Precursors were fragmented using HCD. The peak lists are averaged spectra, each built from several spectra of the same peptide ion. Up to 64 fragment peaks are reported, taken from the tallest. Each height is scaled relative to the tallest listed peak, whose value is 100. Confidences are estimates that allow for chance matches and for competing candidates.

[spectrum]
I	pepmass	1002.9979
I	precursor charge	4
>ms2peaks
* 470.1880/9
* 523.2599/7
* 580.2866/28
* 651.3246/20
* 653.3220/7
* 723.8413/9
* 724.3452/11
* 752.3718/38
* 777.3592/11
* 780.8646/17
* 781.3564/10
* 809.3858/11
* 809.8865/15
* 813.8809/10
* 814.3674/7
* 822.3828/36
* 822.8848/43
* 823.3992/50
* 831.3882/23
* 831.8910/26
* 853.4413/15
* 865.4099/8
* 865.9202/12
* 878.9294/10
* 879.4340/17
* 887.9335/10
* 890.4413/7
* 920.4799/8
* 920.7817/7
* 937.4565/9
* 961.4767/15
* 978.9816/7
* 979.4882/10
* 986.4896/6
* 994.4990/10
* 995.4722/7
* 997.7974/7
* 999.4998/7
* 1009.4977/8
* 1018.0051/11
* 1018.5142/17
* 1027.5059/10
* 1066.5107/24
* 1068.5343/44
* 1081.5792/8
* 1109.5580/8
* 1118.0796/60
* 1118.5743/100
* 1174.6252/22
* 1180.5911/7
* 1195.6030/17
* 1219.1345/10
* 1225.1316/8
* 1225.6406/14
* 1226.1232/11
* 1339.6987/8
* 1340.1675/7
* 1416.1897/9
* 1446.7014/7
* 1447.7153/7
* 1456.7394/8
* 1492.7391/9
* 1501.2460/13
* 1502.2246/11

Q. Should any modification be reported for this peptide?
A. Yes - cyclisation to pyroglutamate on Q1.

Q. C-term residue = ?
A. Arginine (R).

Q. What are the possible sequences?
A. {"Q(-17.03)VSDGVAHIHASFNNTIVTITDRQGNALGWATAGGSGFR": 0.99}

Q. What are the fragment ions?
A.
mz,ion
523.2599,y5
580.2866,y6
651.3246,y7
752.3718,y8
823.3992,y9
1009.4977,y10
1066.5107,y11
853.4413,y17²⁺
961.4767,y19²⁺
1018.0051,y20²⁺
1068.5343,y21²⁺
1118.0796,y22²⁺
1174.6252,y23²⁺
1225.1316,y24²⁺
1180.5911,y34³⁺
470.1880,b5
777.3592,b8
890.4413,b9
1027.5059,b10
1446.7014,b14
723.8413,b14²⁺
780.8646,b15²⁺
831.3882,b16²⁺
887.9335,b17²⁺
937.4565,b18²⁺
920.4799,b26³⁺
1109.5580,y22-NH3²⁺
1447.7153,y28-NH3²⁺
822.3828,b16-H2O²⁺
822.8848,b16-NH3²⁺
878.9294,b17-H2O²⁺
879.4340,b17-NH3²⁺
978.9816,b19-H2O²⁺
979.4882,b19-NH3²⁺
999.4998,a10
724.3452,b14²⁺ isotope
781.3564,b15²⁺ isotope
831.8910,b16²⁺ isotope
1018.5142,y20²⁺ isotope
1118.5743,y22²⁺ isotope
1225.6406,y24²⁺ isotope
1226.1232,y24²⁺ 2nd isotope

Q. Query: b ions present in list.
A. b5, b8, b9, b10, b14, b15, b16, b17, b18 and b26.

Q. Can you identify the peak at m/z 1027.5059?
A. The peak at m/z 1027.5059 comes from b10, that is, the first 10 residues (QVSDGVAHIH), charge 1+.

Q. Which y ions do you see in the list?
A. y5, y6, y7, y8, y9, y10, y11, y17, y19, y20, y21, y22, y23, y24 and y34.

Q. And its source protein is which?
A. Small ribosomal subunit protein uS11 (rpsK, P0A7R9), residues 15 to 53.